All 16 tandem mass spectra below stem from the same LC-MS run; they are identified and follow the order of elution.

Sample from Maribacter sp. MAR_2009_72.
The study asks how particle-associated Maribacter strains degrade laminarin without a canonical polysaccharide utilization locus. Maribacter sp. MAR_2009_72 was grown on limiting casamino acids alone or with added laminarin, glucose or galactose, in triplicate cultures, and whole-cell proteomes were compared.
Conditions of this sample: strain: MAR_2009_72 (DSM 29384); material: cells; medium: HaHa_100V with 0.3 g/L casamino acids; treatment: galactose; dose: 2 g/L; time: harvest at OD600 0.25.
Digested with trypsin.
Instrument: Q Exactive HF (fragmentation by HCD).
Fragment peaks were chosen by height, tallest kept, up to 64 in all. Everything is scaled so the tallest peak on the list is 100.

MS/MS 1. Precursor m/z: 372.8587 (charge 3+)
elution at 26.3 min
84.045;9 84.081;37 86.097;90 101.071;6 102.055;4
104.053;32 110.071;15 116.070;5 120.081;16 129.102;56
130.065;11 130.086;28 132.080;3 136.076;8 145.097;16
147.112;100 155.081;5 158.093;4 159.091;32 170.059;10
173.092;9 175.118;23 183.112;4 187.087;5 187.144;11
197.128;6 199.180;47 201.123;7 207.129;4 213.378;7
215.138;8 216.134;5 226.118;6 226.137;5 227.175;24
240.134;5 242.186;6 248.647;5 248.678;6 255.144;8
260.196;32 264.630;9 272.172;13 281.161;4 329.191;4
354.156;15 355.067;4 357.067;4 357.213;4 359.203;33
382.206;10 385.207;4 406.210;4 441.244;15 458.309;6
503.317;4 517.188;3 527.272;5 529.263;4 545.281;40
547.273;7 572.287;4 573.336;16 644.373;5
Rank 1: SKGPAMWSPR
Conf.: 99%
Alternatives: none
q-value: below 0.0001
Order taken from the database: S1-K2, G3-A5
Peaks accounted for:
84.08 → imm K-NH3
104.05 → imm M
158.09 → y1-NH3
159.09 → imm W
175.12 → y1
216.13 → b2
226.12 → internal-GPA
255.14 → b3-H2O
264.63 → y4-NH3²⁺
272.17 → y2
359.20 → y3
441.24 → b5
527.27 → y4-H2O
545.28 → y4
572.29 → b6

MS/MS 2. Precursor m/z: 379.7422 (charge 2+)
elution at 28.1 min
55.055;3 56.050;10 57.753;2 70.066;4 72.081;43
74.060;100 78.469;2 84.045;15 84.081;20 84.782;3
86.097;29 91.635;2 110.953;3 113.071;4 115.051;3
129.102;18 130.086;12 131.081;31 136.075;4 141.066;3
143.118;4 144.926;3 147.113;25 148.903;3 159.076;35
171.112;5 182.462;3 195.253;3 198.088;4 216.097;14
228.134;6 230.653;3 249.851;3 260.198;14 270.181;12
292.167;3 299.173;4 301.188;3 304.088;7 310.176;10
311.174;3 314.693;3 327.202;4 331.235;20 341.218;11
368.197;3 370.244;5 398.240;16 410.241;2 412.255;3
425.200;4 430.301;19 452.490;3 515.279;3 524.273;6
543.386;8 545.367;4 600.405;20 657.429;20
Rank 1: TGGLVAIK
Conf.: 99%
Alternatives: none
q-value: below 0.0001
Order taken from the database: none
Peaks accounted for:
72.08 → imm V
74.06 → a1
84.08 → imm K-NH3
86.10 → imm L/I
115.05 → internal-GG
129.10 → y1-H2O
130.09 → y1-NH3
131.08 → a2
141.07 → b2-H2O
143.12 → internal-GL-CO
147.11 → y1
159.08 → b2
171.11 → internal-GL
198.09 → b3-H2O
216.10 → b3
228.13 → internal-GGL
260.20 → y2
270.18 → internal-GLV
311.17 → b4-H2O
327.20 → internal-GGLV
331.24 → y3
341.22 → internal-GLVA
410.24 → b5-H2O
430.30 → y4
543.39 → y5
600.41 → y6
657.43 → y7

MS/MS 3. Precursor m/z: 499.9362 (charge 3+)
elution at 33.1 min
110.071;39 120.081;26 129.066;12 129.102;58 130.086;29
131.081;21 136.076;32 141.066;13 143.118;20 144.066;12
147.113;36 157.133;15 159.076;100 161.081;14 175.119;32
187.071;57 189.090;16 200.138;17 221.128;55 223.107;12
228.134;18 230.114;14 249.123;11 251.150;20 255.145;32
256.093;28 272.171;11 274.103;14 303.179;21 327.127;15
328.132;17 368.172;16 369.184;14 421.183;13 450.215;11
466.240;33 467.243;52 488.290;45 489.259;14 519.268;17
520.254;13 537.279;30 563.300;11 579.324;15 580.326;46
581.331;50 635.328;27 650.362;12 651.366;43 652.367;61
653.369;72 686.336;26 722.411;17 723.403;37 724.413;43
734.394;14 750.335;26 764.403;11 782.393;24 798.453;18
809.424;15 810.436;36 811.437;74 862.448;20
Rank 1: QHTAVVGAVM(ox)PLMK
Conf.: 90%
Alternatives: none
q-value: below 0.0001
Order taken from the database: Q1-V5, G7-A8, P11-M13
Peaks accounted for:
110.07 → imm H
129.10 → y1-H2O
130.09 → y1-NH3
147.11 → y1
421.18 → b4-NH3
488.29 → y4
519.27 → b5-H2O
520.25 → b5-NH3
537.28 → b5
635.33 → y5
734.39 → y6
764.40 → b8
798.45 → y8-CH4SO
862.45 → y8

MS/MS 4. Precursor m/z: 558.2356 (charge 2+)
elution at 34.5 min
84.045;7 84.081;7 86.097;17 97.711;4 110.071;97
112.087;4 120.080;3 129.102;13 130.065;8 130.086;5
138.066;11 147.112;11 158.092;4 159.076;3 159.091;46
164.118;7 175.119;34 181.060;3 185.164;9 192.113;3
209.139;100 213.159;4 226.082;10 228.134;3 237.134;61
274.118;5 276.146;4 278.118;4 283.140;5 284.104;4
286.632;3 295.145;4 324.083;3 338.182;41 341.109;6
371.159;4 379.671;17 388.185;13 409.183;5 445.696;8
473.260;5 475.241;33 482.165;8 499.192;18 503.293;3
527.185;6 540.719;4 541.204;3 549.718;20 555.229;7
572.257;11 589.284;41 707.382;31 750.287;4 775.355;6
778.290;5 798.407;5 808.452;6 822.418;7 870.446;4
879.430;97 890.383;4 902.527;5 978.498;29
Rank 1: (pyro)-QNDWNHYR
Conf.: 99%
Alternatives: none
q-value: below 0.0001
Order taken from the database: Q1-N2
Peaks accounted for:
84.05 → a1
110.07 → imm H
112.09 → imm R-NH3
158.09 → y1-NH3
159.09 → imm W
175.12 → y1
226.08 → b2
286.63 → y4-NH3²⁺
295.15 → y4²⁺
324.08 → b3-NH3
338.18 → y2
341.11 → b3
379.67 → y5-NH3²⁺
388.19 → y5²⁺
445.70 → y6²⁺
475.24 → y3
499.19 → a4
527.19 → b4
549.72 → prec-NH3²⁺
572.26 → y4-NH3
589.28 → y4
775.36 → y5
778.29 → b6
890.38 → y6
Probable second peptide in the scan: HVGDGFSIGAR (2+, m/z 558.28): b2 237.13, b4 409.18, y5 503.29, y7 707.38, y9 879.43, y10 978.50

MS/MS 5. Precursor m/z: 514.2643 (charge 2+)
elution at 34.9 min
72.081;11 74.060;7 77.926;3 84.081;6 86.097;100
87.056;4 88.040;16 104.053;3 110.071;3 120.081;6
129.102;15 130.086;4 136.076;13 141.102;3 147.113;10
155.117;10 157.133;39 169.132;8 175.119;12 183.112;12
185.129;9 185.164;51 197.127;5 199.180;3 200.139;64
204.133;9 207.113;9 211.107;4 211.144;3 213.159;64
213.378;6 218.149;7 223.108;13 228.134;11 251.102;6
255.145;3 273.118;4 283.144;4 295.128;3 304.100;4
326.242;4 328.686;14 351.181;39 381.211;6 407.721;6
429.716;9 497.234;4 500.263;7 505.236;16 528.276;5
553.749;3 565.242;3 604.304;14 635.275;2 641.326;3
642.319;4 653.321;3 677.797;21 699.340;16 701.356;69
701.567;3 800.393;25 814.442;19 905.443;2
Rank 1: NLTGNFYAK
Conf.: 99%
Alternatives: none
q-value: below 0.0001
Order taken from the database: N1-L2
Peaks accounted for:
74.06 → imm T
84.08 → imm K-NH3
86.10 → imm L/I
87.06 → a1
120.08 → imm F
129.10 → y1-H2O
130.09 → y1-NH3
136.08 → imm Y
147.11 → y1
200.14 → a2
211.11 → b2-NH3
218.15 → y2
228.13 → b2
273.12 → internal-TGN
381.21 → y3
528.28 → y4
642.32 → y5
699.34 → y6
800.39 → y7

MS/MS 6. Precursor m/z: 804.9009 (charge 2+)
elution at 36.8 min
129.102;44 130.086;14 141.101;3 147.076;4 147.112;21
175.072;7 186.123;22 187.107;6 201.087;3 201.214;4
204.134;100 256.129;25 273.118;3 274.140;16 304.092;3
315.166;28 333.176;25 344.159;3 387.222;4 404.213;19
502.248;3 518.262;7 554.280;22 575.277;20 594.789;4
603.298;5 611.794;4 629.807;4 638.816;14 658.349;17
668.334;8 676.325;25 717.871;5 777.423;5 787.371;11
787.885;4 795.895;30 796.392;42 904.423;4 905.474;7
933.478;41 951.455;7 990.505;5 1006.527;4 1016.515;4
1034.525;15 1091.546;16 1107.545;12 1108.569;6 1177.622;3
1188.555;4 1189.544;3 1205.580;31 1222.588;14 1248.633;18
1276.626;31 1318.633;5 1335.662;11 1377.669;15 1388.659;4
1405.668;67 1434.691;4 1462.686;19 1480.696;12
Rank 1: SSVIDRFQTGNAEGK
Conf.: 99%
Alternatives: none
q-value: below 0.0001
Order taken from the database: F7-Q8
Peaks accounted for:
129.10 → y1-H2O
130.09 → y1-NH3
147.08 → a2
147.11 → y1
175.07 → b2
186.12 → y2-H2O
187.11 → y2-NH3
201.09 → internal-AE
204.13 → y2
256.13 → b3-H2O
273.12 → internal-TGN
274.14 → b3
315.17 → y3-H2O
333.18 → y3
344.16 → internal-TGNA
387.22 → b4
404.21 → y4
502.25 → b5
554.28 → y10²⁺
575.28 → y6
594.79 → b11-NH3²⁺
603.30 → b11²⁺
611.79 → y11²⁺
629.81 → b12-H2O²⁺
638.82 → b12²⁺
658.35 → b6
668.33 → y12²⁺
676.33 → y7
717.87 → y13²⁺
795.90 → prec-H2O²⁺
796.39 → prec-NH3²⁺
933.48 → b8
951.46 → y9
1006.53 → a9
1016.52 → b9-H2O
1034.53 → b9
1091.55 → b10
1107.55 → y10
1188.56 → b11-NH3
1205.58 → b11
1222.59 → y11
1248.63 → a12
1276.63 → b12
1318.63 → y12-NH3
1335.66 → y12
1377.67 → a13
1405.67 → b13
1434.69 → a14
1462.69 → b14

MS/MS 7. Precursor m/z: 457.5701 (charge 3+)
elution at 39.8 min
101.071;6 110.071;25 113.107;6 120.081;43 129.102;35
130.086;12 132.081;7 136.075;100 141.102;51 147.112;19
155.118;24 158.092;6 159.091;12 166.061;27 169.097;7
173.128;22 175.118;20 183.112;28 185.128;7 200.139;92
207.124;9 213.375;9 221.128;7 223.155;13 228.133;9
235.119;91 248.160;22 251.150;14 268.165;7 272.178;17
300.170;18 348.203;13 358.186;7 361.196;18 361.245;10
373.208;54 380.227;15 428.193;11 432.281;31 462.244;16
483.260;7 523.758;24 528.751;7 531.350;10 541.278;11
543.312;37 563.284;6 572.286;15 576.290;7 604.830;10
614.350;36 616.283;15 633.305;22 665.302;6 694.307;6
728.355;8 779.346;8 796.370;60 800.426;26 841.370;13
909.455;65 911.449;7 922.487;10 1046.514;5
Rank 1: NLPHIYGNTWR
Conf.: 99%
Alternatives: none
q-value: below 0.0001
Order taken from the database: N1-L2
Peaks accounted for:
110.07 → imm H
136.08 → imm Y
158.09 → y1-NH3
159.09 → imm W
175.12 → y1
200.14 → a2
228.13 → b2
348.20 → internal-LPH
361.20 → y2
462.24 → b4
523.76 → y8²⁺
563.28 → y9-H2O²⁺
572.29 → y9²⁺
576.29 → y4
616.28 → y5-NH3
633.31 → y5
779.35 → y6-NH3
796.37 → y6
909.46 → b8
1046.51 → y8

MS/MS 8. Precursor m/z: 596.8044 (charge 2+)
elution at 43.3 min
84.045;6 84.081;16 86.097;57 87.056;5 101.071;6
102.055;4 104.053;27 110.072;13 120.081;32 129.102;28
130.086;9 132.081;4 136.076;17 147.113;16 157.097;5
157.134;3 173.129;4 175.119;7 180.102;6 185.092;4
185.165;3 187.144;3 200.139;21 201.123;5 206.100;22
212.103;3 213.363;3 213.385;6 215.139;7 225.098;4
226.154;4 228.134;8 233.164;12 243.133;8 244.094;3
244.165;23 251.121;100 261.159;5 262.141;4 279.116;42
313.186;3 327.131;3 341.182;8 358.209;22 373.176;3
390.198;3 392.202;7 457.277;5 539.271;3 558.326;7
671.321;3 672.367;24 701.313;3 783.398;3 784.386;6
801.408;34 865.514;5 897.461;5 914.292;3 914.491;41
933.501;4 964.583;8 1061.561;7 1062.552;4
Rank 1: MFLENTVNPK
Conf.: 99%
Alternatives: none
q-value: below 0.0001
Order taken from the database: none
Peaks accounted for:
84.05 → imm E-H2O
84.08 → imm K-NH3
86.10 → imm L/I
87.06 → imm N
102.06 → imm E
104.05 → imm M
120.08 → imm F
129.10 → y1-H2O
130.09 → y1-NH3
147.11 → y1
173.13 → internal-TV-CO
201.12 → internal-TV
212.10 → internal-NP
215.14 → internal-LE-CO
226.15 → y2-H2O
233.16 → internal-FL-CO
243.13 → internal-LE
244.09 → internal-EN
244.17 → y2
251.12 → a2
261.16 → internal-FL
279.12 → b2
341.18 → y3-NH3
358.21 → y3
392.20 → b3
457.28 → y4
558.33 → y5
672.37 → y6
783.40 → y7-H2O
784.39 → y7-NH3
801.41 → y7
897.46 → y8-NH3
914.49 → y8
1061.56 → y9

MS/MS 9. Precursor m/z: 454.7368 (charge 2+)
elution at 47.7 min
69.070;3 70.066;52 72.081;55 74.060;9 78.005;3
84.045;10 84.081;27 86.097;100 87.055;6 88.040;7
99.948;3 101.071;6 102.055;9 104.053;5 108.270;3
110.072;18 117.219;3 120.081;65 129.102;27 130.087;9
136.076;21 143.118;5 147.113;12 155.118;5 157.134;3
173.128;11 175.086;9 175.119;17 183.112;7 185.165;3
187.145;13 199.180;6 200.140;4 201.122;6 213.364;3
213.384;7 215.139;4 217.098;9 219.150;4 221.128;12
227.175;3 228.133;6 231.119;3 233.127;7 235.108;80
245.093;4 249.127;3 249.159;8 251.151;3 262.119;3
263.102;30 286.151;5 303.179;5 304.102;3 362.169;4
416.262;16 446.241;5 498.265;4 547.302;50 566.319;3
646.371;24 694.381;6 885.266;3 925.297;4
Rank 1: DFVMIQR
Conf.: 99%
Alternatives: none
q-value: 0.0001
Order taken from the database: D1-F2
Peaks accounted for:
72.08 → imm V
84.05 → imm Q-NH3
86.10 → imm L/I
88.04 → a1
101.07 → imm Q
104.05 → imm M
120.08 → imm F
175.12 → y1
235.11 → a2
245.09 → b2-H2O
263.10 → b2
286.15 → y2-NH3
303.18 → y2
362.17 → b3
416.26 → y3
547.30 → y4
646.37 → y5

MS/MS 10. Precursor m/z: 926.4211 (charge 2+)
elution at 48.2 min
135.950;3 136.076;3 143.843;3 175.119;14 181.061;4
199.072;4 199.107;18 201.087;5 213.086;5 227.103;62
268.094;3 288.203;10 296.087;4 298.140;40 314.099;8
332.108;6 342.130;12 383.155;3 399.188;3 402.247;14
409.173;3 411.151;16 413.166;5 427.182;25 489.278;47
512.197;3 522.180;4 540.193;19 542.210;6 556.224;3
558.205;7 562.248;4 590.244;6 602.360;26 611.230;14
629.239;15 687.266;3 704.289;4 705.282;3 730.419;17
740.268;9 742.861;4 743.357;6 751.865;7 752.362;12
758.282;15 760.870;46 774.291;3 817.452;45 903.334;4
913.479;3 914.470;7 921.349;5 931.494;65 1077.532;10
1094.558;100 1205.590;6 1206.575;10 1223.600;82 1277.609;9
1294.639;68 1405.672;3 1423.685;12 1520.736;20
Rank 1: ESDPEAEYNSQLSNLR
Conf.: 99%
Alternatives: none
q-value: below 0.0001
Order taken from the database: E1-D3
Peaks accounted for:
136.08 → imm Y
175.12 → y1
199.07 → b2-H2O
199.11 → internal-PE-CO
201.09 → internal-EA
213.09 → internal-DP
227.10 → internal-PE
288.20 → y2
298.14 → internal-PEA
314.10 → b3-H2O
332.11 → b3
342.13 → internal-DPE
402.25 → y3
411.15 → b4-H2O
413.17 → internal-DPEA
427.18 → internal-PEAE
489.28 → y4
540.19 → b5-H2O
558.21 → b5
590.24 → internal-PEAEY
602.36 → y5
611.23 → b6-H2O
629.24 → b6
704.29 → internal-PEAEYN
730.42 → y6
740.27 → b7-H2O
751.87 → y13-H2O²⁺
752.36 → y13-NH3²⁺
758.28 → b7
760.87 → y13²⁺
817.45 → y7
903.33 → b8-H2O
913.48 → y8-H2O
914.47 → y8-NH3
921.35 → b8
931.49 → y8
1077.53 → y9-NH3
1094.56 → y9
1205.59 → y10-H2O
1206.58 → y10-NH3
1223.60 → y10
1277.61 → y11-NH3
1294.64 → y11
1405.67 → y12-H2O
1423.69 → y12
1520.74 → y13

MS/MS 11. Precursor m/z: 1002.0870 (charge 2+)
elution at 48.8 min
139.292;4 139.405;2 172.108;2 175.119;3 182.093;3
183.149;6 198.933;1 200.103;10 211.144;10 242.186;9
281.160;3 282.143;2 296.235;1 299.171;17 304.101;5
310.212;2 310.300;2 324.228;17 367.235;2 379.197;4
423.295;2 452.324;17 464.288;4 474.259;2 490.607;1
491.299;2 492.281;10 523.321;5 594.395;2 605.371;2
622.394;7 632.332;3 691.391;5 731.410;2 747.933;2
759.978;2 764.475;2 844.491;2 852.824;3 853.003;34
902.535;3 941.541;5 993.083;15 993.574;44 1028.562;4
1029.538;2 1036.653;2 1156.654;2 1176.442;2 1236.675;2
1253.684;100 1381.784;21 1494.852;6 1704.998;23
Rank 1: QAVPLLKPQSPIVGTGLER
Conf.: 99%
Alternatives: none
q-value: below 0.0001
Order taken from the database: Q1-A2, P4-L5, P8-Q9, G14-T15, G16-E18
Peaks accounted for:
172.11 → a2
175.12 → y1
182.09 → b2-H2O
183.15 → internal-PL-CO
200.10 → b2
211.14 → internal-PL
242.19 → internal-LK
281.16 → b3-H2O
282.14 → b3-NH3
299.17 → b3
310.21 → internal-VPL
324.23 → internal-PLL
367.24 → internal-PIVG
379.20 → b4-NH3
423.30 → internal-VPLL
452.32 → internal-PLLK
474.26 → y4
491.30 → b5-H2O
492.28 → b5-NH3
594.40 → a6
605.37 → b6-NH3
622.39 → b6
632.33 → y6
691.39 → y13²⁺
731.41 → y7
747.93 → y14²⁺
844.49 → y8
853.00 → y16²⁺
902.54 → y17²⁺
941.54 → y9
993.08 → prec-H2O²⁺
993.57 → prec-NH3²⁺
1028.56 → y10
1253.68 → y12
1381.78 → y13
1494.85 → y14
1705.00 → y16

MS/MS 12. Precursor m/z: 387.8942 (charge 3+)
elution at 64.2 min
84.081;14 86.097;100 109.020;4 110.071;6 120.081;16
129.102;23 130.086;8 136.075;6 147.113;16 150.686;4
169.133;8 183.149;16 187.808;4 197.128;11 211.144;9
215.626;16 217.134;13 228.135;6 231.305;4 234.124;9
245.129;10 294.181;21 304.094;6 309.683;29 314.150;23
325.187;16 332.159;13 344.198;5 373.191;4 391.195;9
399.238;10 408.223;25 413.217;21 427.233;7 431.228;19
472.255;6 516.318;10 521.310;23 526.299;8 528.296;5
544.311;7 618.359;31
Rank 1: VPFSIPINFK
Conf.: 99%
Alternatives: none
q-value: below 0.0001
Order taken from the database: V1-P2
Peaks accounted for:
84.08 → imm K-NH3
86.10 → imm L/I
120.08 → imm F
129.10 → y1-H2O
130.09 → y1-NH3
147.11 → y1
169.13 → a2
183.15 → internal-IP-CO
197.13 → b2
211.14 → internal-IP
217.13 → internal-PF-CO
228.14 → internal-IN
245.13 → internal-PF
294.18 → y2
309.68 → y5²⁺
314.15 → internal-PFS-H2O
325.19 → internal-PIN
332.16 → internal-PFS
344.20 → b3
391.20 → y3-NH3
408.22 → y3
413.22 → b4-H2O
431.23 → b4
472.26 → internal-PINF
516.32 → a5
521.31 → y4
526.30 → b5-H2O
544.31 → b5
618.36 → y5

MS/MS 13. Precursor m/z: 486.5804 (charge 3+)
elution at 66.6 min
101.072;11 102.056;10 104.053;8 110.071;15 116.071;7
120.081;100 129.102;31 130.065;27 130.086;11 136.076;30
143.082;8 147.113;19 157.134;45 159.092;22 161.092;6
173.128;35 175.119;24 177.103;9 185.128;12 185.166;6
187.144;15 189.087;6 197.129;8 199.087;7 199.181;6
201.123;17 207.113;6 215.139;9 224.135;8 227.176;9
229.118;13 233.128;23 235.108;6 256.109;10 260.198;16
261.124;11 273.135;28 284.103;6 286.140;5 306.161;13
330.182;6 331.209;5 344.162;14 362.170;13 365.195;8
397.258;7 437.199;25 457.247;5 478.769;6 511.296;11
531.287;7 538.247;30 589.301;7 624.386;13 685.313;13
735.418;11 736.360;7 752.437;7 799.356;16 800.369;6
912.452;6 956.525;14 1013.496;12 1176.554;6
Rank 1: ALPYTINFTMMR
Conf.: 99%
Alternatives: none
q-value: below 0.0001
Order taken from the database: A1-L2
Peaks accounted for:
104.05 → imm M
120.08 → imm F
136.08 → imm Y
157.13 → a2
175.12 → y1
185.13 → b2
306.16 → y2
344.16 → internal-PYT-H2O
362.17 → internal-PYT
437.20 → y3
538.25 → y4
589.30 → internal-PYTIN
685.31 → y5
799.36 → y6
912.45 → y7
1013.50 → y8
1176.55 → y9
Probable second peptide in the scan: NWSLGFQINHIK (3+, m/z 486.26): y1 147.11, y2 260.20, y3 397.26, y4 511.30, y5 624.39, y6 752.44, y8 956.53

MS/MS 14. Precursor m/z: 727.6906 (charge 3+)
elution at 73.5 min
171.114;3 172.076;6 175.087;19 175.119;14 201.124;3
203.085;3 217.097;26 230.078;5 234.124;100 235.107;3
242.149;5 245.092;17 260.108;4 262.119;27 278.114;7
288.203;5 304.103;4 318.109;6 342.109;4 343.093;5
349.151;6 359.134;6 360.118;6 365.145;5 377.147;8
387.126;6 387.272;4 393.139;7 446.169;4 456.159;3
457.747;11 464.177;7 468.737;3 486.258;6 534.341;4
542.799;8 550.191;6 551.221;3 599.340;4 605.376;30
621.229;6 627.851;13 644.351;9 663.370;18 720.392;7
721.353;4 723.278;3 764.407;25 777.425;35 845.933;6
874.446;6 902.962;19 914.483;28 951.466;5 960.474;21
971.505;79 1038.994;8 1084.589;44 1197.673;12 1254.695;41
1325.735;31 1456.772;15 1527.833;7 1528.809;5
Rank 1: NFDGGYAMAGLLGHGDAFVLR
Conf.: 90%
Alternatives: NFDGGFSMAGLLGHGDAFVLR (5%)
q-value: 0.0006
Order taken from the database: N1-F2, G15-D16
Peaks accounted for for the leading candidate:
171.11 → internal-GL
175.12 → y1
203.09 → internal-AM
230.08 → internal-DGG
234.12 → a2
235.11 → internal-YA
242.15 → internal-AGL
245.09 → b2-NH3
260.11 → internal-MAG
262.12 → b2
278.11 → internal-GGY
288.20 → y2
349.15 → a3
359.13 → b3-H2O
360.12 → b3-NH3
377.15 → b3
387.27 → y3
393.14 → internal-DGGY
457.75 → y8²⁺
486.26 → y9²⁺
534.34 → y4
542.80 → y10²⁺
599.34 → y11²⁺
605.38 → y5
627.85 → y12²⁺
663.37 → y13²⁺
764.41 → y15²⁺
777.43 → y7
845.93 → y16²⁺
874.45 → y17²⁺
902.96 → y18²⁺
914.48 → y8
951.47 → y19-H2O²⁺
960.47 → y19²⁺
971.51 → y9
1084.59 → y10
1197.67 → y11
1254.70 → y12
1325.74 → y13
1456.77 → y14

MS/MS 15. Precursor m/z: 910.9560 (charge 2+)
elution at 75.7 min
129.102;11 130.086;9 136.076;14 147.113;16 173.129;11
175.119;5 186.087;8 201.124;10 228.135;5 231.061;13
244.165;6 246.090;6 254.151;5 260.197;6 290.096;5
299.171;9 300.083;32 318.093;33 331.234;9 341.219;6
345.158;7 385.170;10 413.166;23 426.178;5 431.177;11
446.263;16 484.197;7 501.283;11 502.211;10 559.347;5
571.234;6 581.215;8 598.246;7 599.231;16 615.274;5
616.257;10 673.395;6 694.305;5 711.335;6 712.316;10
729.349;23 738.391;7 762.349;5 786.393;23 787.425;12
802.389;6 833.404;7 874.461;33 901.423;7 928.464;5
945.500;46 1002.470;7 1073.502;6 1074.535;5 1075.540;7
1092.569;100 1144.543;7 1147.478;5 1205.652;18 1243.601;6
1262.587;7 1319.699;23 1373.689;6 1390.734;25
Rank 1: DDSIANIFASNNIDAIK
Conf.: 99%
Alternatives: none
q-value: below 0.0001
Order taken from the database: none
Peaks accounted for:
129.10 → y1-H2O
130.09 → y1-NH3
147.11 → y1
173.13 → internal-SI-CO
186.09 → internal-AN
201.12 → internal-SI
228.14 → internal-NI
231.06 → b2
260.20 → y2
290.10 → a3
299.17 → internal-IAN
300.08 → b3-H2O
318.09 → b3
331.23 → y3
413.17 → b4-H2O
431.18 → b4
446.26 → y4
502.21 → b5
559.35 → y5
598.25 → b6-H2O
599.23 → b6-NH3
616.26 → b6
673.40 → y6
711.34 → b7-H2O
712.32 → b7-NH3
729.35 → b7
787.43 → y7
874.46 → y8
945.50 → y9
1075.54 → y10-NH3
1092.57 → y10
1205.65 → y11
1319.70 → y12
1390.73 → y13

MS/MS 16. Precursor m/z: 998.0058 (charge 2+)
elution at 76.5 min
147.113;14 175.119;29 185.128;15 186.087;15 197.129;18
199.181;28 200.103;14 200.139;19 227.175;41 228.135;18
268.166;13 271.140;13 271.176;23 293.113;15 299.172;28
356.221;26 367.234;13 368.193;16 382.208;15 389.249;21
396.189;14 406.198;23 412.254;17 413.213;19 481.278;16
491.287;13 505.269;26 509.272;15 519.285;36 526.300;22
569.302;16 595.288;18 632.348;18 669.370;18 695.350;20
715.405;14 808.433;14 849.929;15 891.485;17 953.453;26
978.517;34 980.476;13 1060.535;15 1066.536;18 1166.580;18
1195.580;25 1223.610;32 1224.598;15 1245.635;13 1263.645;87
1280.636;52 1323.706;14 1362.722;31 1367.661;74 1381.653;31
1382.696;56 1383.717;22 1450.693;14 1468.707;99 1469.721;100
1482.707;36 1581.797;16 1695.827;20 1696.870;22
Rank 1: ALQSLTWELTNFSDEIK
Conf.: 90%
Alternatives: none
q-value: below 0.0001
Order taken from the database: A1-L2, Q3-L5, T10-I16
Peaks accounted for:
147.11 → y1
185.13 → b2
382.21 → b4-H2O
953.45 → y8
1066.54 → y9
1195.58 → y10
1381.65 → y11
1482.71 → y12
Probable second peptide in the scan: AAGVNITSGGGMSGSATSVTIR (2+, m/z 997.50): y1 175.12, b3 200.10, b4 299.17, y3 389.25, b5 413.21, b6 526.30, y9 891.49, y10 978.52, y12 1166.58, y15 1367.66, y16 1468.71, y18 1695.83